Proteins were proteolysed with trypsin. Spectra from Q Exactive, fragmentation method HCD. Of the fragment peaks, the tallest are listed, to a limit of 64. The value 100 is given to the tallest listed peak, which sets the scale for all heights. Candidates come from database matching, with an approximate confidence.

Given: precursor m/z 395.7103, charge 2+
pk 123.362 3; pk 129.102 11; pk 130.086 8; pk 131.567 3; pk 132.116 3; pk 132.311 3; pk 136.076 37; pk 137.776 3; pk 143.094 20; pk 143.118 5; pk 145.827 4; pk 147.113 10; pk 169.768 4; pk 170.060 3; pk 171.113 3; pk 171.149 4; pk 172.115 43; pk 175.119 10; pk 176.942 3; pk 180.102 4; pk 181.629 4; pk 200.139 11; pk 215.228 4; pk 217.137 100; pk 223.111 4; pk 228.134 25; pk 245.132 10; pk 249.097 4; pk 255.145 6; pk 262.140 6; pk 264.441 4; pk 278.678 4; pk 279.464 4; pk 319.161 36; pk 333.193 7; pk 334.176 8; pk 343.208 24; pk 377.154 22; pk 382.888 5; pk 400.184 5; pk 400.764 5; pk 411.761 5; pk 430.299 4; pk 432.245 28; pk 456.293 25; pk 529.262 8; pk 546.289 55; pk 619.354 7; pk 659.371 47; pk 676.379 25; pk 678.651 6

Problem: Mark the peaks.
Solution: y1-H2O 129.102 | y1-NH3 130.086 | y1 147.113 | internal LN-CO 200.139 | a2 217.137 | internal LN 228.134 | b2 245.132 | y2 262.140 | y3 319.161 | internal NLGD 400.184 | y4 432.245 | y5-NH3 529.262 | y5 546.289 | y6 659.371

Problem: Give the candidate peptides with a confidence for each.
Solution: MLNLGDK
Confidence: 0.99
Another precursor seems to contribute: LGYIAPR, charge 2, m/z 395.23; its peaks: b2 171.113 | y1 175.119 | b3 334.176 | y3 343.208 | y4 456.293 | y5 619.354 | y6 676.379